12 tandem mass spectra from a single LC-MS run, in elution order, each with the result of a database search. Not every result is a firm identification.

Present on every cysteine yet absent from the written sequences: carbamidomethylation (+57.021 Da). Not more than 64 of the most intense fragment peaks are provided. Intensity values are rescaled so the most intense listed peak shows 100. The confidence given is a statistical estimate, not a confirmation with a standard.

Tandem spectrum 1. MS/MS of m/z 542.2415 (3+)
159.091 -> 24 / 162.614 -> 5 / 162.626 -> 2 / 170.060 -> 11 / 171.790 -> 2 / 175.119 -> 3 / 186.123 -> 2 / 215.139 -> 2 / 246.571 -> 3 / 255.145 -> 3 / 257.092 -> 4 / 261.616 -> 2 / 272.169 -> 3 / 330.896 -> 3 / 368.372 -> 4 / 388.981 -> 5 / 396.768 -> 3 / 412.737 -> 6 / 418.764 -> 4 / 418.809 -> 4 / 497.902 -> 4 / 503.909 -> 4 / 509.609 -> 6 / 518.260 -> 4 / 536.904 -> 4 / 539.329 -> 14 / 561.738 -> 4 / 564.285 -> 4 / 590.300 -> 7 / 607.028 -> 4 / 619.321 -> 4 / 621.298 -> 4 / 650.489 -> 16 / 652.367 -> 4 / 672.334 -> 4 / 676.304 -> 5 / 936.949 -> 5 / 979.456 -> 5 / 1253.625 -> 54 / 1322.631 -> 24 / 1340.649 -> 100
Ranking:
- WSGS[Phospho]STDREPAVPR (probable)
- WSGSS[Phospho]TDREPAVPR (outside chance)
The doubt is over which residue is modified.
Monoisotopic mass: 1623.7042 Da; Precursor error: -1.0 ppm; Bond coverage: 7 of 13; Protein: Protein phosphatase 1 regulatory subunit 12C-like (LOC113097407, A0A6P6PCQ2); Position in protein: 16-29
Peak annotations for the first candidate: {"1340.649": "y13-H3PO4", "1253.625": "y12-H3PO4", "159.091": "Imm-W", "539.329": "y5", "412.737": "y7 2+", "676.304": "y12 2+", "564.285": "y10 2+", "255.145": "y2-NH3", "272.169": "y2", "175.119": "y1", "186.123": "y3 2+"}

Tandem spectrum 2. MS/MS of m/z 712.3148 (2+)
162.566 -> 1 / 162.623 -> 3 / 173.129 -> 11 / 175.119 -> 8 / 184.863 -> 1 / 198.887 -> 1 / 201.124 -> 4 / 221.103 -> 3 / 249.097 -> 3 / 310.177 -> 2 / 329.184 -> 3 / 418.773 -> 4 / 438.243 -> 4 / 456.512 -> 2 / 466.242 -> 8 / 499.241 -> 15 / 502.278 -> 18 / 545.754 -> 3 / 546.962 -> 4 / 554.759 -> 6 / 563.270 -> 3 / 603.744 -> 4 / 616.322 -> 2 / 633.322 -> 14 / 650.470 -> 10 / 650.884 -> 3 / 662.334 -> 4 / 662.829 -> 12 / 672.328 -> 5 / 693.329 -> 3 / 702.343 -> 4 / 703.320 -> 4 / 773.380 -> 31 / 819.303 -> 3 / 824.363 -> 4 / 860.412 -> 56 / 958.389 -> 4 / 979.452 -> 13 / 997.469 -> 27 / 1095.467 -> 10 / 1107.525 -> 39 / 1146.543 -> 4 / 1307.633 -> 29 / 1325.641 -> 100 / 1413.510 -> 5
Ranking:
- SIQHSAS[Phospho]MPVMR (secure)
Monoisotopic mass: 1422.6149 Da; Precursor error: +0.1 ppm; Bond coverage: 6 of 11; Protein: Tumor protein D52-like (LOC113120185, A0A6P6RKG2); Position in protein: 154-165
Peak annotations: {"860.412": "y8-H3PO4", "773.380": "y7-H3PO4", "997.469": "y9-H3PO4", "502.278": "y4", "499.241": "y9-H3PO4 2+", "633.322": "y5", "173.129": "a2", "175.119": "y1", "466.242": "b4", "958.389": "y8", "603.744": "y10-NH3 2+", "702.343": "y6-H3PO4", "201.124": "b2", "693.329": "b7-H3PO4", "563.270": "y10-H3PO4 2+", "329.184": "b3"}

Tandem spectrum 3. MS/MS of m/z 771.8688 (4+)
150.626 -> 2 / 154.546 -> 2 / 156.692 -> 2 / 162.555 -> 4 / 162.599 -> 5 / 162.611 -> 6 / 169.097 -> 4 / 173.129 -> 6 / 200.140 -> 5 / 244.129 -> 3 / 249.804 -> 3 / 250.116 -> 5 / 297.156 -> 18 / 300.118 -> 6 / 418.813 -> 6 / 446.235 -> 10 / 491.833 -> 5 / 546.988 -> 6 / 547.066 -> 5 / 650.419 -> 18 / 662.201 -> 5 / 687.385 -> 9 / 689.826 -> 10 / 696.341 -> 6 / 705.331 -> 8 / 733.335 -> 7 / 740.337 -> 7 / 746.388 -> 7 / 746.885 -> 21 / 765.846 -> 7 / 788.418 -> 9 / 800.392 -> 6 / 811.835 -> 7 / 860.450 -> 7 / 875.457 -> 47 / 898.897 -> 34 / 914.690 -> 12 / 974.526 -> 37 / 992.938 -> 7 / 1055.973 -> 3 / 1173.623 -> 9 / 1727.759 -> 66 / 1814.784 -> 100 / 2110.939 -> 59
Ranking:
- DTTPGHRPSSEGGVSFDSPAQVSTLQNANK (probable)
Monoisotopic mass: 3083.4544 Da; Precursor error: -2.7 ppm; Bond coverage: 9 of 29; Protein: WASH complex subunit 2-like isoform X1 (LOC113112942, A0A6P6QMB3); Position in protein: 1061-1090
Peak annotations: {"1814.784": "b18", "1727.759": "b17", "2110.939": "b21", "875.457": "y8", "974.526": "y9", "898.897": "b18-H2O 2+", "297.156": "int(PAQ)", "689.826": "b14 2+", "446.235": "y4", "788.418": "y7", "1173.623": "y11", "733.335": "b15 2+", "300.118": "b3-H2O", "169.097": "int(PA)", "1055.973": "b21 2+", "244.129": "y2-NH3"}

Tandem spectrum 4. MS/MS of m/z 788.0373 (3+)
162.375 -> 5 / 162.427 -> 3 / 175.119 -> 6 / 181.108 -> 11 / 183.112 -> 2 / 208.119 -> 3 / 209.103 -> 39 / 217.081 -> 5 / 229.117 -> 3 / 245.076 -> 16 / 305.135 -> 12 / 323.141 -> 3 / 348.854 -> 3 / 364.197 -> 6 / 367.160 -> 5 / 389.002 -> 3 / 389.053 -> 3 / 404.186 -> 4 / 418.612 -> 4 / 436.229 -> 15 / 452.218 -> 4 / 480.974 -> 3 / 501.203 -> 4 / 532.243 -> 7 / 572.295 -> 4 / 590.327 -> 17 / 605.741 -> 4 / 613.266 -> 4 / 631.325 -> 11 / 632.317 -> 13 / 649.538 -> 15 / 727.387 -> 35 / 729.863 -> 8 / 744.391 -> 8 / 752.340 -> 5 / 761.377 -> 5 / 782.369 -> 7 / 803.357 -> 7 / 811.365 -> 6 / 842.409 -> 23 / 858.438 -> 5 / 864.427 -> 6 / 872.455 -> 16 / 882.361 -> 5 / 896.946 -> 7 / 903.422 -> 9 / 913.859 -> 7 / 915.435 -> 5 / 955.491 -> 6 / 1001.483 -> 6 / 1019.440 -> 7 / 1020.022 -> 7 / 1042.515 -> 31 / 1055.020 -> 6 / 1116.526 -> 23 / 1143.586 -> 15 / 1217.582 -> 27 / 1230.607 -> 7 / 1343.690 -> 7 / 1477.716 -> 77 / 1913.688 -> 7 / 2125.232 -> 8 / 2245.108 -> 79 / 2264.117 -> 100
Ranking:
- HANLTS[Phospho]SLDLSTSLDHSVQTR (uncertain)
- HANLTSS[Phospho]LDLSTSLDHSVQTR (uncertain)
- HANLT[Phospho]SSLDLSTSLDHSVQTR (outside chance)
The doubt is over which residue is modified.
Protein: small monomeric GTPase (rab33a, A0A6P6QPY7); Position in protein: 17-37
Peak annotations for the first candidate: {"209.103": "b2", "727.387": "y6", "1042.515": "y9", "842.409": "y7", "590.327": "y5", "1143.586": "y10", "436.229": "b4", "305.135": "b3-H2O", "181.108": "a2", "729.863": "y13 2+", "1343.690": "y12", "782.369": "prec-NH3 3+", "1230.607": "y11", "364.197": "y6 2+", "864.427": "y16-H3PO4 2+", "955.491": "y8", "175.119": "y1", "752.340": "b14-NH3 2+", "572.295": "y10 2+", "501.203": "b9-H2O 2+", "323.141": "b3"}

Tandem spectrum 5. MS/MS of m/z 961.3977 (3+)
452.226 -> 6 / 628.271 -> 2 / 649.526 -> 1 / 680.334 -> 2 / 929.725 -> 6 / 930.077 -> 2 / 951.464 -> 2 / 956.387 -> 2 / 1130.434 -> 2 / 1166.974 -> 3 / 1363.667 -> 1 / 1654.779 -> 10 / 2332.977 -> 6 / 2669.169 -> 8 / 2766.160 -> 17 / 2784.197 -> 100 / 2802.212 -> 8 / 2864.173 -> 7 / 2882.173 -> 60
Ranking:
- DTERGS[Phospho]EEEDQYPSLDRDLDYNR (favoured)
- DT[Phospho]ERGSEEEDQYPSLDRDLDYNR (outside chance)
The doubt is over which residue is modified.
Protein: Microtubule-associated protein 1B-like isoform X1 (LOC113066880, A0A6P6ME03); Position in protein: 2389-2411
Peak annotations for the first candidate: {"2882.173": "prec", "1654.779": "y13", "2669.169": "y22-H3PO4", "2332.977": "b20-H3PO4", "452.226": "y3", "951.464": "y7", "1130.434": "b10-H3PO4", "628.271": "b6-H3PO4", "680.334": "y5", "1363.667": "y11"}

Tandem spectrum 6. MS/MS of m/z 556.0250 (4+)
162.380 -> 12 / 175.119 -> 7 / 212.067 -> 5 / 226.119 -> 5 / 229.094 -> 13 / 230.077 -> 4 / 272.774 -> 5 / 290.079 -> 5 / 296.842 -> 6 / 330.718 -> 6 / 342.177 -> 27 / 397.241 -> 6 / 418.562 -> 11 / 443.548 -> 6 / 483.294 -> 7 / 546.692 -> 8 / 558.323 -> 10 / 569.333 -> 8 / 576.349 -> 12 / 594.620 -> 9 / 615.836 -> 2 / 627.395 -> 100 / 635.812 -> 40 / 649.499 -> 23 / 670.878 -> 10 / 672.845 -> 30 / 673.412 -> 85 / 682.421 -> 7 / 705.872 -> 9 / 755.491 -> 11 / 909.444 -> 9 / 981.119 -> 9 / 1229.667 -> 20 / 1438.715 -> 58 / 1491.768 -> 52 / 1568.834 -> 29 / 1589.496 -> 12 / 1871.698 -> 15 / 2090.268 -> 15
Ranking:
- NNLVCEFDDMEVKPINKR (probable)
Monoisotopic mass: 2220.0667 Da; Precursor error: +1.9 ppm; Bond coverage: 7 of 17; Protein: Stathmin (LOC113059900, A0A6P6LIC8); Position in protein: 31-48
Peak annotations: {"627.395": "y5", "1491.768": "y12", "342.177": "b3", "1229.667": "y10", "229.094": "b2", "755.491": "y6", "175.119": "y1", "483.294": "y8-H2O 2+", "212.067": "b2-NH3"}

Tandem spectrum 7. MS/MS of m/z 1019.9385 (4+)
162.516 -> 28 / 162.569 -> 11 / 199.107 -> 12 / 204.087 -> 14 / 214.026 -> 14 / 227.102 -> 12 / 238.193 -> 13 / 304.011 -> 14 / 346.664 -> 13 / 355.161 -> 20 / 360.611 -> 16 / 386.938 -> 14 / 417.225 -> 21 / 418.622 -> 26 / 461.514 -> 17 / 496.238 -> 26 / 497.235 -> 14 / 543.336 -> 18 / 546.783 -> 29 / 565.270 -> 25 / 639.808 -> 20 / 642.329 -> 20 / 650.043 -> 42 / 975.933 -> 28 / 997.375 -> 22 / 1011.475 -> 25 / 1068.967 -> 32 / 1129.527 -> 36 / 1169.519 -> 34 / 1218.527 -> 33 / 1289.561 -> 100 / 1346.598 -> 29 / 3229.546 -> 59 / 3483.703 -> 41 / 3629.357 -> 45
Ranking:
- LRM[Oxidation]PQQETECPEQSLSVECGQES[Phospho]PEHSFALDFSK (outside chance)
- LRM[Oxidation]PQQETECPEQSLSVECGQESPEHS[Phospho]FALDFSK (outside chance)
- LRM[Oxidation]PQQETECPEQSLS[Phospho]VECGQESPEHSFALDFSK (outside chance)
- LRM[Oxidation]PQQETECPEQS[Phospho]LSVECGQESPEHSFALDFSK (outside chance)
The doubt is over which residue is modified.
Peak annotations for the first candidate: {"1289.561": "b10", "1129.527": "b9", "496.238": "y4", "565.270": "b9 2+", "417.225": "b3", "642.329": "b5", "355.161": "int(PEQ)"}

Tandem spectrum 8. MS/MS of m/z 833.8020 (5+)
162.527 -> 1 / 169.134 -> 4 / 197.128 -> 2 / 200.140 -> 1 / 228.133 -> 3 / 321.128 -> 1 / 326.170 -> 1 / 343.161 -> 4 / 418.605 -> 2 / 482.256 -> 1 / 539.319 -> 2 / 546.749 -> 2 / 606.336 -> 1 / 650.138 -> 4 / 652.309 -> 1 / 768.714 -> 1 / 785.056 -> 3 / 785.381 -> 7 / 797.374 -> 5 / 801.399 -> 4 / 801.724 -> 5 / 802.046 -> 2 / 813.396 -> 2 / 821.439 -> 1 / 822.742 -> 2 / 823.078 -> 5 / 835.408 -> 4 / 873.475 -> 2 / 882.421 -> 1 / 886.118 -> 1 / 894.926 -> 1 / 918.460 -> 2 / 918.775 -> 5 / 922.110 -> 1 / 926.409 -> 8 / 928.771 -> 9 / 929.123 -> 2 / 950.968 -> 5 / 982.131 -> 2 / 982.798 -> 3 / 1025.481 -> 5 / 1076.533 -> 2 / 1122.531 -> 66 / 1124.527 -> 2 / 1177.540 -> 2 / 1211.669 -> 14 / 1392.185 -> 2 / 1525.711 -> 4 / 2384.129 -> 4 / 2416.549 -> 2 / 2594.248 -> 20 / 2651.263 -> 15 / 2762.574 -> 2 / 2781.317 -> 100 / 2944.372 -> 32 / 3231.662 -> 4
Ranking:
- SKGHGFIRPSDGGNDIYVHISDIEGEYVPVEGDEVSYK (probable)
Monoisotopic mass: 4163.9712 Da; Precursor error: +0.6 ppm; Bond coverage: 9 of 37; Protein: Calcium-regulated heat stable protein 1-like isoform X1 (LOC113043044, A0A6P6JC00); Position in protein: 116-153
Peak annotations: {"2781.317": "b26", "1122.531": "y10", "2944.372": "b27", "926.409": "y8", "950.968": "b18 2+", "1025.481": "y9", "797.374": "y7", "823.078": "b23 3+ 13C", "343.161": "int(NDI)", "1525.711": "b15", "169.134": "int(VP-CO)", "982.131": "b27 3+", "197.128": "int(VP)", "822.742": "b23 3+", "326.170": "int(PVE)", "482.256": "b9-NH3 2+"}

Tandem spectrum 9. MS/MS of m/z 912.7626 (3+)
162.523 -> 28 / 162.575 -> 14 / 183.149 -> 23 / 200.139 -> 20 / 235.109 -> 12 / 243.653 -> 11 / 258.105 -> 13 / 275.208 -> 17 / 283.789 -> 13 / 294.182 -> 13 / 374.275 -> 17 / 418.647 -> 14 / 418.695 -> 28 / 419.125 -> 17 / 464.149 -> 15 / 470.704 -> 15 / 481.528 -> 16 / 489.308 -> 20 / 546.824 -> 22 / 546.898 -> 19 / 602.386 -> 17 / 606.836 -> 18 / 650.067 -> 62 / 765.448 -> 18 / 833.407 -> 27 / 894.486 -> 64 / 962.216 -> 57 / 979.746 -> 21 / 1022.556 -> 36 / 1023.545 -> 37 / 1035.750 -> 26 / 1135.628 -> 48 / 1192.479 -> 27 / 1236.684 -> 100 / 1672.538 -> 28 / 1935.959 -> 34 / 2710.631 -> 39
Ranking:
- AKS[Phospho]M[Oxidation]DSSDLSDGPITLQEYLDVKK (outside chance)
- AKSM[Oxidation]DSS[Phospho]DLSDGPITLQEYLDVKK (outside chance)
- AKSM[Oxidation]DS[Phospho]SDLSDGPITLQEYLDVKK (outside chance)
- AKSM[Oxidation]DSSDLS[Phospho]DGPITLQEYLDVKK (outside chance)
The doubt is over which residue is modified.
Protein: ARF GTPase-activating protein GIT1-like isoform X1 (LOC113058530, A0A6P6LFR3); Position in protein: 415-438
Peak annotations for the first candidate: {"1236.684": "y10", "894.486": "y7", "1135.628": "y9", "1022.556": "y8", "1192.479": "b12-H3PO4", "200.139": "b2", "489.308": "y4", "765.448": "y6", "602.386": "y5", "374.275": "y3", "275.208": "y2"}

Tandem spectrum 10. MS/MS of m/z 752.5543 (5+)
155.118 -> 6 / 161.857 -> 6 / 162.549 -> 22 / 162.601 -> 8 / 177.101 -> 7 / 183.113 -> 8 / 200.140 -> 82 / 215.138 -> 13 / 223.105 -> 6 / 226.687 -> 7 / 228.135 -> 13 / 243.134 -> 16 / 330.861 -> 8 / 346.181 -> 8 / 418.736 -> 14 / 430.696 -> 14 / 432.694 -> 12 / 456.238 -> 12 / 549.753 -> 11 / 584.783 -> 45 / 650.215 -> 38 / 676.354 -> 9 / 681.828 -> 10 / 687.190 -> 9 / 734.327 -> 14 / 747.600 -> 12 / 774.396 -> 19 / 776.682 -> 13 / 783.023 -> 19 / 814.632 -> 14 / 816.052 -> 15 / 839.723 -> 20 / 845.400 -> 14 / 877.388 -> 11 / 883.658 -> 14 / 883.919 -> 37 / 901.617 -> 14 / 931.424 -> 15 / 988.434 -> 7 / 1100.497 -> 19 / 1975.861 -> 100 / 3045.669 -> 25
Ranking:
- NIFESFKDYVAVEQLDGDNKYDAGEHGLQEAEK (uncertain)
Peak annotations: {"1975.861": "y18", "200.140": "a2", "584.783": "y11 2+", "774.396": "y7", "1100.497": "y20-NH3 2+", "228.135": "b2", "988.434": "y18 2+"}

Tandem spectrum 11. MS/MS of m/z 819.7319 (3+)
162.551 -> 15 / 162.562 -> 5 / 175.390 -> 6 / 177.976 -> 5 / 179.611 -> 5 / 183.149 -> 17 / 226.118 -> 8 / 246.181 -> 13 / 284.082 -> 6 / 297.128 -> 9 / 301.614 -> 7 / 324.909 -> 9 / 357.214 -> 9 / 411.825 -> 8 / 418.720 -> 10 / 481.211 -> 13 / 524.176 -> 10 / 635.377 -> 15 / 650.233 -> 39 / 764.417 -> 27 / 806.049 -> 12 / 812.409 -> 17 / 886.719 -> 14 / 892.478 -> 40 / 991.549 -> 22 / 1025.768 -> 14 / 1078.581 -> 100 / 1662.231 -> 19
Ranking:
- AKSLDS[Phospho]DLSDGPISVQEFLEVK (uncertain)
- AKS[Phospho]LDSDLSDGPISVQEFLEVK (uncertain)
- AKSLDSDLS[Phospho]DGPISVQEFLEVK (outside chance)
The doubt is over which residue is modified.
Protein: ARF GTPase-activating protein GIT2-like isoform X1 (LOC113048908, A0A6P6K480); Position in protein: 425-446
Peak annotations for the first candidate: {"1078.581": "y9", "892.478": "y7", "764.417": "y6", "991.549": "y8", "812.409": "b8-H3PO4", "635.377": "y5", "246.181": "y2", "357.214": "y3-H2O"}

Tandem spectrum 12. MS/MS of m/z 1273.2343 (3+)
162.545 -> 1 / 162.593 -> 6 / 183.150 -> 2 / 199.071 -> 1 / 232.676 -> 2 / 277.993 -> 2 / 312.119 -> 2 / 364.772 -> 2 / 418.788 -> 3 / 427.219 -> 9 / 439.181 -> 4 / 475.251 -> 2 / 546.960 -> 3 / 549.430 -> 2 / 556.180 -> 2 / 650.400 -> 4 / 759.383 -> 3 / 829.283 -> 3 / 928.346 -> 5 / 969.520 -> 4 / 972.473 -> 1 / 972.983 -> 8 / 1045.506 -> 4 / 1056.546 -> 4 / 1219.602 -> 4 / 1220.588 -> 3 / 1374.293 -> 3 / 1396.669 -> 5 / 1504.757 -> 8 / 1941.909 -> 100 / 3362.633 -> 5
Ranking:
- AS[Phospho]VDEDDDVPITDIYFPPEDWVYSPLHFSSGPK (probable)
Monoisotopic mass: 3816.6760 Da; Precursor error: +1.3 ppm; Bond coverage: 8 of 32
Peak annotations: {"427.219": "int(PITD)", "1504.757": "y13", "1396.669": "y24 2+", "928.346": "b9-H3PO4", "1056.546": "y10", "439.181": "int(PPED)", "969.520": "y9", "1219.602": "y11", "1045.506": "y18 2+", "759.383": "y7", "829.283": "b8-H3PO4", "475.251": "y5"}

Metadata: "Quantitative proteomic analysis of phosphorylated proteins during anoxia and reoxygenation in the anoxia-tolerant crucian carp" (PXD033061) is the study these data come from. The sample material stems from Carassius carassius. Conditions of this sample: material: brain; extract: phosphopeptides (TiO2 enrichment). Proteolytic enzyme: trypsin. Spectra from Q Exactive.